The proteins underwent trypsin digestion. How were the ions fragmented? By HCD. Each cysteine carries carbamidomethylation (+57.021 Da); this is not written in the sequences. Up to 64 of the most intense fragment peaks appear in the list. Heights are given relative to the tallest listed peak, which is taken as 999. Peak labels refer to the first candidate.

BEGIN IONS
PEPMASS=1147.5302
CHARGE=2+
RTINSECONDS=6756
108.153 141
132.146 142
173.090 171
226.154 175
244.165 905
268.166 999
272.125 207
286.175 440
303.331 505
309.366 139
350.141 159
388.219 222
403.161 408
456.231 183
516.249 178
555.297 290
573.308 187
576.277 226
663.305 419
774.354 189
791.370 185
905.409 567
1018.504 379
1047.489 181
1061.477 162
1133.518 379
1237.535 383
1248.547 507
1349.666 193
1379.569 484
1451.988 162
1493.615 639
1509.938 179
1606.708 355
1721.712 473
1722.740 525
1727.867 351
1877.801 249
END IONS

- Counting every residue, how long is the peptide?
  The peptide is 21 residues long.

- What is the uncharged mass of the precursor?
  Multiplying (m/z − 1.00728) by 2 gives a neutral mass of 2293.046 Da.

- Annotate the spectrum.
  {"b2": 173.090, "y2-H2O": 226.154, "y2": 244.165, "b3-H2O": 268.166, "b3": 286.175, "int(MGVD)": 403.161, "b5-H2O": 456.231, "b6-H2O": 555.297, "b6": 573.308, "y5": 576.277, "y6": 663.305, "y7-NH3": 774.354, "y7": 791.370, "y8": 905.409, "y9": 1018.504, "y19(2+)": 1061.477, "y10": 1133.518, "y11": 1248.547, "y12": 1379.569, "y13": 1493.615, "y14": 1606.708, "y15": 1721.712, "y17": 1877.801}

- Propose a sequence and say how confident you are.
  #1 ATLMGVDLNMDDINQSNSMPK, probability 0.99

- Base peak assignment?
  m/z: 268.166 | Ion: b3-H2O | Description: the first 3 residues (ATL), charge 1+ after loss of water

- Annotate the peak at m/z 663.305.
  m/z 663.305 is identified as y6, representing the last 6 residues (SNSMPK), charge 1+.